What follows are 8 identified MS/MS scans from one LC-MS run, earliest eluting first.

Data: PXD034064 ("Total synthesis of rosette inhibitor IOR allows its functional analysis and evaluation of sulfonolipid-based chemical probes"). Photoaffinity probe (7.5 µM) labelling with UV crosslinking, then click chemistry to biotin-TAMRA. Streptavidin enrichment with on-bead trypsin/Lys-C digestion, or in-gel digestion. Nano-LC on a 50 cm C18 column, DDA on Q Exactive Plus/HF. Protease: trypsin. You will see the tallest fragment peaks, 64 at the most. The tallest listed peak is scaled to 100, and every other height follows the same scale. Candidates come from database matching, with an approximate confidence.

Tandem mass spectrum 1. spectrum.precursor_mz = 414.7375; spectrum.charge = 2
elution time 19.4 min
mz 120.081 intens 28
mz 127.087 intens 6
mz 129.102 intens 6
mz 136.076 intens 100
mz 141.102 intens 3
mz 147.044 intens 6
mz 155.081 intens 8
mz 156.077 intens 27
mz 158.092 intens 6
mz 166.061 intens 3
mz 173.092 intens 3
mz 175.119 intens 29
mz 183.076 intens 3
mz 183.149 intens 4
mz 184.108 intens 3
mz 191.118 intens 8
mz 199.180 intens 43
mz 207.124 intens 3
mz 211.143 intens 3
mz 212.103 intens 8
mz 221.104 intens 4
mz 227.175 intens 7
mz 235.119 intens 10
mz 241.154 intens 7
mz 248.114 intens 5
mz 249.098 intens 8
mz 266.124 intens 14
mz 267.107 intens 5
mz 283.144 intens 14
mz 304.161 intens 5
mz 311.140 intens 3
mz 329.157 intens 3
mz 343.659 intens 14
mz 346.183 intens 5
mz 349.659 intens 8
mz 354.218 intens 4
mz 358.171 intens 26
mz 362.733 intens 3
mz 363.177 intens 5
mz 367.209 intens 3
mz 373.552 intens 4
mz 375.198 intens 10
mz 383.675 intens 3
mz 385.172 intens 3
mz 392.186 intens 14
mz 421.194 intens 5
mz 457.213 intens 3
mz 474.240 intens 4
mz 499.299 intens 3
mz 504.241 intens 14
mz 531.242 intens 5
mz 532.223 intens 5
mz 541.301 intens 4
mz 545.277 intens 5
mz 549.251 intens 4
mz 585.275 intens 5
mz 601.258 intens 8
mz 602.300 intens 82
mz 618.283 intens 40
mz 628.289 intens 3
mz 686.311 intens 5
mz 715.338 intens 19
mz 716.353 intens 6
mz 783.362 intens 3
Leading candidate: IIGAQGNR (prob. 0.99)
Cleavages seen: 5 of 7
Ion assignments: y1-17 (158.092), y1 (175.119), a2 (199.180), b2 (227.175), y3-17 (329.157), y3 (346.183), y4-17 (457.213), y4 (474.240), y5 (545.277), y6-17 (585.275), y6 (602.300)

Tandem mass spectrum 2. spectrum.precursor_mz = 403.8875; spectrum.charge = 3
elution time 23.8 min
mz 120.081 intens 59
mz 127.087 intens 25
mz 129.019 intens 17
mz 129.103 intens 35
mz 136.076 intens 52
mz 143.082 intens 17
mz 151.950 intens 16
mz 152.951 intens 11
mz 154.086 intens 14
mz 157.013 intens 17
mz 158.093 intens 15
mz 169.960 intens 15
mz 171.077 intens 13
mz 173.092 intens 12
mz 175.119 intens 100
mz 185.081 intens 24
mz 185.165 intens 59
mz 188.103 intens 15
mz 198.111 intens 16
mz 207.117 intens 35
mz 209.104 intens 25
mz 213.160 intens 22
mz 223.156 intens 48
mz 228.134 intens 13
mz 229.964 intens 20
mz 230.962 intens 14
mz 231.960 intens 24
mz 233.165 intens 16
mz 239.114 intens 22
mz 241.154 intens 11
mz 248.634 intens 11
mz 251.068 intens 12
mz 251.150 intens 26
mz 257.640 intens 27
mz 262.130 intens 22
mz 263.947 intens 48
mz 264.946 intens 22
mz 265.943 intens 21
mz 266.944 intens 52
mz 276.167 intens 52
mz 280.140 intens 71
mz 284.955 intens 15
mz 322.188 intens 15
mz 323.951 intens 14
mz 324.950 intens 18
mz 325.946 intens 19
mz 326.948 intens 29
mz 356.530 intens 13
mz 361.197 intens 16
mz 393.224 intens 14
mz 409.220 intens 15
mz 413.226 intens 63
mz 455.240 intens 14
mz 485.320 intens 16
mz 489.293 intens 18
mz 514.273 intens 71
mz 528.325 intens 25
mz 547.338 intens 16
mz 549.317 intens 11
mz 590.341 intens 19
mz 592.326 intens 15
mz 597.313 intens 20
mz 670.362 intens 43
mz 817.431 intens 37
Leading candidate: AAHIFGVTHTR (prob. 0.99)
Cleavages seen: 9 of 10
Ion assignments: immonium F (120.081), b2 (143.082), y1-17 (158.093), y1 (175.119), y3-18^2 (198.111), y3^2 (207.117), AH internal (209.104), HI-28 internal (223.156), TH internal (239.114), y4-18^2 (248.634), HI internal (251.150), y4^2 (257.640), b3-18 (262.130), y2 (276.167), b3 (280.140), AHI internal (322.188), y9^3 (356.530), b4 (393.224), y7^2 (409.220), y3 (413.226), HIFG internal (455.240), y4 (514.273), b6 (597.313), y6 (670.362), y7 (817.431)

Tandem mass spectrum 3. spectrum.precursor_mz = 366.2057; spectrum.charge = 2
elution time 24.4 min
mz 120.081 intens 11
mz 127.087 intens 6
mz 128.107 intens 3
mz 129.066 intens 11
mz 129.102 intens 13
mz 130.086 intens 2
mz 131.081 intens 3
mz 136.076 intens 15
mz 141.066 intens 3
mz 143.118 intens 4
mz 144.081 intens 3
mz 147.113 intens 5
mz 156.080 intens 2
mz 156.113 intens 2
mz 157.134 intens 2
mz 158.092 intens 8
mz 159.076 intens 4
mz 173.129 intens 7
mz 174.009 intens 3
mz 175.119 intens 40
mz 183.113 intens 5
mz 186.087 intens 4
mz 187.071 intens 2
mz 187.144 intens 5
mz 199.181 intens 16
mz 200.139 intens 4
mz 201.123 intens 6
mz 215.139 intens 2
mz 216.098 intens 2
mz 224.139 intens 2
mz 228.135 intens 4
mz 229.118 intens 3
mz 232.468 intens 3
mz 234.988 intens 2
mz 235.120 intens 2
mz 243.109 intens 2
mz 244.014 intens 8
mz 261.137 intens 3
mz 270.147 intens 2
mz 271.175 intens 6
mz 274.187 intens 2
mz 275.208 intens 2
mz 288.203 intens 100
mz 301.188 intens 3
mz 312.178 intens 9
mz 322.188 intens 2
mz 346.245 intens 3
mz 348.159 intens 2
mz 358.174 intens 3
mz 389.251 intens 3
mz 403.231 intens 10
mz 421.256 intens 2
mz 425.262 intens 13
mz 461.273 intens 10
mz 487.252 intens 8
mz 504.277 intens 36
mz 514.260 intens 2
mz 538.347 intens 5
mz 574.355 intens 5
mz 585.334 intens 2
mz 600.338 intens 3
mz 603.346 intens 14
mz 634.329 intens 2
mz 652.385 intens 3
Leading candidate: GAVTDIR (prob. 0.98)
Cleavages seen: 5 of 6
Ion assignments: b2 (129.066), y1-17 (158.092), VT-28 internal (173.129), y1 (175.119), VT-18 internal (183.113), a3 (200.139), VT internal (201.123), b3 (228.135), DI internal (229.118), y2-17 (271.175), y2 (288.203), y3 (403.231), y4-17 (487.252), y4 (504.277), y5-18 (585.334), y5 (603.346)

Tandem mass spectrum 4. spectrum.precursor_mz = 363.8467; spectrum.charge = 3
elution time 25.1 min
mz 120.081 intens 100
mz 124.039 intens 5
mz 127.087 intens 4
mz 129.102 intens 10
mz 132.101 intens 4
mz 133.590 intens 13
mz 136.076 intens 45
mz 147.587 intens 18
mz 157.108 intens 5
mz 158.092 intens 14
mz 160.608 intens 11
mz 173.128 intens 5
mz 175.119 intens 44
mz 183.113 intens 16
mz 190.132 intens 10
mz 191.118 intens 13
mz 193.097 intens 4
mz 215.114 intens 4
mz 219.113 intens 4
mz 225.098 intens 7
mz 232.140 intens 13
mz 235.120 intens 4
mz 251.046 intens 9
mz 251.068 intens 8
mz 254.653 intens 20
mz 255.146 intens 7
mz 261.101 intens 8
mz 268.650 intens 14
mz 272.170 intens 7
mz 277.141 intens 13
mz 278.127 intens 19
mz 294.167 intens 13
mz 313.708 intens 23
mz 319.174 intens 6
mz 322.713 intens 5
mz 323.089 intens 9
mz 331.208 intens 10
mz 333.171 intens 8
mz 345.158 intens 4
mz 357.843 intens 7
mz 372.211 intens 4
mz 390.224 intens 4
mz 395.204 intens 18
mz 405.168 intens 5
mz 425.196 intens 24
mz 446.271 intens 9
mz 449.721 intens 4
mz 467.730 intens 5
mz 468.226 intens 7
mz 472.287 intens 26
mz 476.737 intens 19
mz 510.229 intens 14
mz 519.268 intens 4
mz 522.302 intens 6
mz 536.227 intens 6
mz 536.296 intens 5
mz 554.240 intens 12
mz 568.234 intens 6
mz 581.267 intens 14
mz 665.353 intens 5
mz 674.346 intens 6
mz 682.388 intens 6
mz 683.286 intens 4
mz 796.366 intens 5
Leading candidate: HRLEEFCR (prob. 0.90)
Ion assignments: immonium F (120.081), b2^2 (147.587), y1-18 (157.108), y1-17 (158.092), y1 (175.119), y2-17 (261.101), b4^2 (268.650), b2-17 (277.141), y2 (278.127), b2 (294.167), b5^2 (333.171), p-18^3 (357.843), b3-17 (390.224), y3 (425.196), y7-18^2 (467.730), y7-17^2 (468.226), y7^2 (476.737), b4-17 (519.268), y4-18 (536.227), b4 (536.296), y4 (554.240), y5 (683.286), y6 (796.366)

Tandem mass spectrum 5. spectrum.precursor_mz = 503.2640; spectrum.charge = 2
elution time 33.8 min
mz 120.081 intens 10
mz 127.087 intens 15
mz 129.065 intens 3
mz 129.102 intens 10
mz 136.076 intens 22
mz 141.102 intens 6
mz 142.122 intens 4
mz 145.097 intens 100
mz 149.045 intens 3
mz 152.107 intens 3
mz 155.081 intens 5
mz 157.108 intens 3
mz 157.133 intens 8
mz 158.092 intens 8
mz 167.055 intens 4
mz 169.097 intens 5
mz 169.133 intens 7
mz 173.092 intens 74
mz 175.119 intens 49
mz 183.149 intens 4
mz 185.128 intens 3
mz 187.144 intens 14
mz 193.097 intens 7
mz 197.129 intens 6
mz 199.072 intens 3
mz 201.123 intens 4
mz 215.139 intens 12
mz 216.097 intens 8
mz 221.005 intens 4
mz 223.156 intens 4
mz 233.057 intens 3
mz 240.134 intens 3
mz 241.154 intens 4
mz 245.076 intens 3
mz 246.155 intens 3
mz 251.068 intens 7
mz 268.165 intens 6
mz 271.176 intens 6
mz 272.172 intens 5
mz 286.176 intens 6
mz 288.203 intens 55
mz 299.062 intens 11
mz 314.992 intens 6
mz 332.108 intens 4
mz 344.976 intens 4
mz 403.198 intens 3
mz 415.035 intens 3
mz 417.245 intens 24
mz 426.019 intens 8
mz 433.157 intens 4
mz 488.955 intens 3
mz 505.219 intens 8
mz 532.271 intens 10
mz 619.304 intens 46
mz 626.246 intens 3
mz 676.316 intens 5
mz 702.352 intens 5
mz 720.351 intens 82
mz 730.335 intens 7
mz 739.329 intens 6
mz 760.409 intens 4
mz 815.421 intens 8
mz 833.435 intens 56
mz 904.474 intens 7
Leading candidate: TALTSDEIR (prob. 0.99)
Cleavages seen: 8 of 8
Ion assignments: a2 (145.097), b2-18 (155.081), y1-18 (157.108), AL-28 internal (157.133), y1-17 (158.092), b2 (173.092), y1 (175.119), AL internal (185.128), LT-28 internal (187.144), LT-18 internal (197.129), LT internal (215.139), DE internal (245.076), b3-18 (268.165), y2-17 (271.176), b3 (286.176), y2 (288.203), SDE internal (332.108), y3 (417.245), TSDE internal (433.157), y4 (532.271), y5 (619.304), y6 (720.351), y7-18 (815.421), y7 (833.435), y8 (904.474)

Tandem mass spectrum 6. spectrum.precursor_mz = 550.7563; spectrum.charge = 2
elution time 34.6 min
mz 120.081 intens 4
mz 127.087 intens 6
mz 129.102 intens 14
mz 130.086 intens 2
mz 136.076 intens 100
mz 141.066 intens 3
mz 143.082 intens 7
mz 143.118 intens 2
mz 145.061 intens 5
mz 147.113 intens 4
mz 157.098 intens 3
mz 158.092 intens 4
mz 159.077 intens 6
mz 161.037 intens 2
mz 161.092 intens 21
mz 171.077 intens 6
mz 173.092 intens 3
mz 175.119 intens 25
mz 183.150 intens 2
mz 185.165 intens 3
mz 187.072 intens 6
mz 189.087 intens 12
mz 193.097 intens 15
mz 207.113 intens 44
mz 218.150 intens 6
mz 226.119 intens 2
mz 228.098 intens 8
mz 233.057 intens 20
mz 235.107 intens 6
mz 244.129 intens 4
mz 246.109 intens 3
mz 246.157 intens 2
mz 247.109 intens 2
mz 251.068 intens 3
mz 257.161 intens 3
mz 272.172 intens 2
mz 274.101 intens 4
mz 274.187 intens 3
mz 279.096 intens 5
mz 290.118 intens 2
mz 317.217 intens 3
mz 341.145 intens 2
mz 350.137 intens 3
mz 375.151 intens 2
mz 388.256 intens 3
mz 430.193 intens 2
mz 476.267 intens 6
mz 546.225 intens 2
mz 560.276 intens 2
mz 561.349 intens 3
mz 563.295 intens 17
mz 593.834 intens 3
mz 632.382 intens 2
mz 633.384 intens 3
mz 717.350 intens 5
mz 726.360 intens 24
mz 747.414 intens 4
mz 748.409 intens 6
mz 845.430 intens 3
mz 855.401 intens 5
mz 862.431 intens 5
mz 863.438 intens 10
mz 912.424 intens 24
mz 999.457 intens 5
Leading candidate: TSGEYSCVVR (prob. 0.90)
Ion assignments: immonium Y (136.076), SG internal (145.061), y1-17 (158.092), GE-28 internal (159.077), a2 (161.092), b2-18 (171.077), y1 (175.119), GE internal (187.072), b2 (189.087), b3-18 (228.098), b3 (246.109), y2-17 (257.161), SGE internal (274.101), y2 (274.187), SCV internal (290.118), GEY internal (350.137), b4 (375.151), y4 (476.267), y5 (563.295), y6 (726.360), y7 (855.401), y8 (912.424), y9 (999.457)

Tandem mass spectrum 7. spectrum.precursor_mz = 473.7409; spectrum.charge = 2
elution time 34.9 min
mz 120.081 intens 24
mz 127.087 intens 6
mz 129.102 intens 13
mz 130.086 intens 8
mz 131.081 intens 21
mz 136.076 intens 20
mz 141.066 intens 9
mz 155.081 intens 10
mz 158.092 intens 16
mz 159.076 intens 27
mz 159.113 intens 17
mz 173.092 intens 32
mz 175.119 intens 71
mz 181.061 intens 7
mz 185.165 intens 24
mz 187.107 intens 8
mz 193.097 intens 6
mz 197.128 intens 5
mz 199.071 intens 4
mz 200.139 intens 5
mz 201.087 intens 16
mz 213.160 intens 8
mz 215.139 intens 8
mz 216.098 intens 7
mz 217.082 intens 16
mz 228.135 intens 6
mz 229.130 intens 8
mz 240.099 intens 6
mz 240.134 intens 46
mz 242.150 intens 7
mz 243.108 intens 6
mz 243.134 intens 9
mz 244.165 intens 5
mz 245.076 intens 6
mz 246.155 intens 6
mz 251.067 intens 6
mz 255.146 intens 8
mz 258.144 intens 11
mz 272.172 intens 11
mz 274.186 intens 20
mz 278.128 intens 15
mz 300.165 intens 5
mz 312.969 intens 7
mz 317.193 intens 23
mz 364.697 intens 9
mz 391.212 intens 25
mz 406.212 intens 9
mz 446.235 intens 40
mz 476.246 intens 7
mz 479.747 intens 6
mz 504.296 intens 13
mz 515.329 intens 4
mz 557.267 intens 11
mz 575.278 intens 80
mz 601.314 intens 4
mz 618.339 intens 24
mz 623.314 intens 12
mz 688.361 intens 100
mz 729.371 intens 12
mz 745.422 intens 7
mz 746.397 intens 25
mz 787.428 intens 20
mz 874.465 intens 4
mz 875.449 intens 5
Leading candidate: AEQNILCR (prob. 0.90)
Ion assignments: y1-17 (158.092), a2 (173.092), y1 (175.119), b2 (201.087), y2 (278.128), y3 (391.212), y4 (504.296), y5-17 (601.314), y5 (618.339), y6-17 (729.371), y6 (746.397)
Probable second peptide in the scan: ASVLEEAAR, 2+, precursor 473.26. Ions: b2 (159.076), y2 (246.155), b3 (258.144), y3 (317.193), y4 (446.235), y5 (575.278), y6 (688.361), y7 (787.428), y8 (874.465)

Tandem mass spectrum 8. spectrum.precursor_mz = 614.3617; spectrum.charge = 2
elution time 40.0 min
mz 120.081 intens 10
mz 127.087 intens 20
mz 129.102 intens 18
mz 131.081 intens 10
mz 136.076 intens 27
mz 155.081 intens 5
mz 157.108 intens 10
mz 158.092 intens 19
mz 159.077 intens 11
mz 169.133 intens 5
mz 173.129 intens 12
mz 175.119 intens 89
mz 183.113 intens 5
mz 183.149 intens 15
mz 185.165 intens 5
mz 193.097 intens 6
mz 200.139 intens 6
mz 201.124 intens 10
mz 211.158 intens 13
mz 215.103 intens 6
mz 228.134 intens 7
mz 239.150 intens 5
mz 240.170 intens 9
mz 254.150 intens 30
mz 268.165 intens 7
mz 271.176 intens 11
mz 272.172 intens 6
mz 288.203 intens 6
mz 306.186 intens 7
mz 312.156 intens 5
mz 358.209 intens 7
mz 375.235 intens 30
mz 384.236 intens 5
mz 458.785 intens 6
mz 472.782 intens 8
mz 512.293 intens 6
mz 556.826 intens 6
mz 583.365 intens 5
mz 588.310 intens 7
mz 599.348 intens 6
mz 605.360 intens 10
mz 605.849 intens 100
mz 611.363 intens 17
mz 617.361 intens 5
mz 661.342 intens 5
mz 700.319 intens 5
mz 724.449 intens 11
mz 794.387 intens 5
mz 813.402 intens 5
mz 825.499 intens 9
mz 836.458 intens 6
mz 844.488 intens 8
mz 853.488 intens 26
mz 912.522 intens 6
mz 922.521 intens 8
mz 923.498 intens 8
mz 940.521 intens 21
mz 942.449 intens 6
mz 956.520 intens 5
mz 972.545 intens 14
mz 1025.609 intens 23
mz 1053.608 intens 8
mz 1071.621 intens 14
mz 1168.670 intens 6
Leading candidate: RVQQVLESIR (prob. 0.99)
Cleavages seen: 9 of 9
Ion assignments: y1-18 (157.108), y1-17 (158.092), SI-28 internal (173.129), y1 (175.119), SI-18 internal (183.113), VQ-28 internal (200.139), SI internal (201.124), VQ internal (228.134), b2-17 (239.150), y2-17 (271.176), y2 (288.203), b5^2 (306.186), y3-17 (358.209), y3 (375.235), b3 (384.236), b4 (512.293), a5 (583.365), y5-18 (599.348), p-18^2 (605.360), p-17^2 (605.849), b5 (611.363), y5 (617.361), b6 (724.449), a7 (825.499), b7-17 (836.458), y7 (844.488), b7 (853.488), a8 (912.522), b8-17 (923.498), b8 (940.521), y8 (972.545), a9 (1025.609), b9 (1053.608), y9 (1071.621)